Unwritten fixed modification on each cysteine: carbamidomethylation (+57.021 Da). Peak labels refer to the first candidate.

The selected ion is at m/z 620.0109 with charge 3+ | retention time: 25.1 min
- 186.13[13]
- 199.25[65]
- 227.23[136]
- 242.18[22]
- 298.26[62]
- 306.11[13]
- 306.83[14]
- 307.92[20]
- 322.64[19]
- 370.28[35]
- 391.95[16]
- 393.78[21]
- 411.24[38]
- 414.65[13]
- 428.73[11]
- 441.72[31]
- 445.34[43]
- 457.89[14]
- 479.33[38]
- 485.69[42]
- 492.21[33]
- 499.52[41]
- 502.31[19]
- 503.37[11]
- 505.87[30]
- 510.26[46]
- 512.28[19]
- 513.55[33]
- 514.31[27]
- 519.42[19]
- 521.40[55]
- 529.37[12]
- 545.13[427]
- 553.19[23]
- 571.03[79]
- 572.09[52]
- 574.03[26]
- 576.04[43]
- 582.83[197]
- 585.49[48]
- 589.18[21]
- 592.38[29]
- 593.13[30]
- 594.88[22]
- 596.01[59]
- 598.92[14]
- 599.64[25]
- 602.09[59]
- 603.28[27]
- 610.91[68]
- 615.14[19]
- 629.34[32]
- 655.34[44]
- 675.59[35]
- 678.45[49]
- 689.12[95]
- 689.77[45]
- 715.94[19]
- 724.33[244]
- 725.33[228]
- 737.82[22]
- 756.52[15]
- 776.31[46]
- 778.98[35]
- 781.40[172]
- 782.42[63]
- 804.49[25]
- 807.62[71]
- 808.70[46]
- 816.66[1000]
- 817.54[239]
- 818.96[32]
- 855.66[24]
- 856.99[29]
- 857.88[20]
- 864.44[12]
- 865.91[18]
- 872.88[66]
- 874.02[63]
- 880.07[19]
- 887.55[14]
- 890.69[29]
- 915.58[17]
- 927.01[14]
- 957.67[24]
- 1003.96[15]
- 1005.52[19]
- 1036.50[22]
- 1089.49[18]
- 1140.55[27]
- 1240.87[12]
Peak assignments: 804.49 y7, 1140.55 y10 +HAQ, 571.03 y10(2+), 689.12 y12(2+) +HV, 724.33 y13(2+) +A, 781.40 y14(2+) +I, 816.66 y15(2+) +A, 227.23 b2 +IL, 298.26 b3 +A, 411.24 b4 +I, 855.66 b8, 592.38 b11(2+) +AQE, 678.45 b13(2+) +TA, 199.25 a2
Top hit: ILAIAHVHAQETAENLK
Confidence in the match: confident, 99%
Chemical formula: C82H136N24O25; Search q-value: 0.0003; Neutral mass: 1857.011 Da

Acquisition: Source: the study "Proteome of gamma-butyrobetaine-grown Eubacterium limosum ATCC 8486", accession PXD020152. Species of origin: Eubacterium limosum. Sample conditions: strain: ATCC 8486; genome: CP019962.1; material: cells; treatment: gamma-butyrobetaine as growth substrate; dose: 50 mM; medium: defined anaerobic low salt medium. The protease used was trypsin. The instrument was Orbitrap Fusion. Expect fragment mass errors of up to 0.5 m/z.